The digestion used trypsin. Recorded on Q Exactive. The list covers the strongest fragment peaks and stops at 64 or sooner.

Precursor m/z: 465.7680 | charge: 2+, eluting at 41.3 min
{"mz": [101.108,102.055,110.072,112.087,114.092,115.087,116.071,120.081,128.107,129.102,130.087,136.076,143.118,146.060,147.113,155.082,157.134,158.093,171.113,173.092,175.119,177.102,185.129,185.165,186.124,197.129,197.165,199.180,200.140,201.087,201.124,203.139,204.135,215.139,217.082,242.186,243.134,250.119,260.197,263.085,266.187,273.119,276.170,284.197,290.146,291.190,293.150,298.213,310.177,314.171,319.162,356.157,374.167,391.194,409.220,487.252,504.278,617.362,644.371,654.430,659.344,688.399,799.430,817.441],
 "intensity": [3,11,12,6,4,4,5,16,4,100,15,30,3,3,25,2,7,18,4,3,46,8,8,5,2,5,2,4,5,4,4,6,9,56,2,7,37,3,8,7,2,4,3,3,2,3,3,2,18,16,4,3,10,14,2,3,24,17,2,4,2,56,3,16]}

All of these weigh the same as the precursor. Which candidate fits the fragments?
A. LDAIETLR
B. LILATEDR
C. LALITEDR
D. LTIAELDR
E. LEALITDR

LEALITDR, labeled E.

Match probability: 0.99
What each peak is: 175.119 (y1) | 290.146 (y2) | 391.194 (y3) | 504.278 (y4) | 617.362 (y5) | 688.399 (y6) | 817.441 (y7) | 409.220 (y7++) | 243.134 (b2) | 314.171 (b3) | 158.093 (y1-NH3) | 273.119 (y2-NH3) | 374.167 (y3-NH3) | 487.252 (y4-NH3) | 799.430 (y7-H2O) | 215.139 (a2) | 157.134 (internal AL-CO) | 173.092 (internal EA-CO) | 185.129 (internal AL) | 201.087 (internal EA) | 217.082 (internal TD) | 298.213 (internal ALI) | 102.055 (immonium E) | 112.087 (immonium R-NH3)